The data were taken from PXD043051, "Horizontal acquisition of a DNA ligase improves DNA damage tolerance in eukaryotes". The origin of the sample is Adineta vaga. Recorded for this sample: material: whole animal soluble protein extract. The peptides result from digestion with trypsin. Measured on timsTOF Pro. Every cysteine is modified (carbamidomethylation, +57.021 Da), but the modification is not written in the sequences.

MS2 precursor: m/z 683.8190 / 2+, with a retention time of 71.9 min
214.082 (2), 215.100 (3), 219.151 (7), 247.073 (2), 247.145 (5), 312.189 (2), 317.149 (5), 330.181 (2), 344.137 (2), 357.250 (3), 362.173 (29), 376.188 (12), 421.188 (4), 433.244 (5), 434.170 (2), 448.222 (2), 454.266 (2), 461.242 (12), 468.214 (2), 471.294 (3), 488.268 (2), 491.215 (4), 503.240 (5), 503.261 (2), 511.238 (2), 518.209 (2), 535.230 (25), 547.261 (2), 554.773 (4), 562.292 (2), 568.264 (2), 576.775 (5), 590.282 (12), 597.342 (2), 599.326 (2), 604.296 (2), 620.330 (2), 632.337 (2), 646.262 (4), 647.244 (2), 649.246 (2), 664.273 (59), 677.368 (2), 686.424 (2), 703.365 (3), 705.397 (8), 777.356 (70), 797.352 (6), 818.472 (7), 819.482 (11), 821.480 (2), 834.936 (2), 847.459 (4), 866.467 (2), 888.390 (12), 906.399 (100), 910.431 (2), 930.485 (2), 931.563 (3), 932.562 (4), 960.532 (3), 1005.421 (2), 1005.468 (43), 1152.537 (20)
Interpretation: DVFVEIENMDR 0.99
Mods: none
Chemical formula: C58H91N15O21S
Precursor error: -0.0 ppm
Neutral mass: 1365.623 Da
Ion assignments:
y7: 906.399
y6: 777.356
y5: 664.273
y8: 1005.468
b3: 362.173
y4: 535.230
y9: 1152.537
int FVE: 376.188
b4: 461.242
b5: 590.282
y7-18: 888.390
int VF-28: 219.151
y9^2: 576.775
int VF: 247.145
y8^2: 503.240
a4: 433.244
y3: 421.188
y5-18: 646.262
b2: 215.100
b6: 703.365
y9-17^2: 568.264
int MD: 247.073
a5: 562.292
y5-17: 647.244
y4-17: 518.209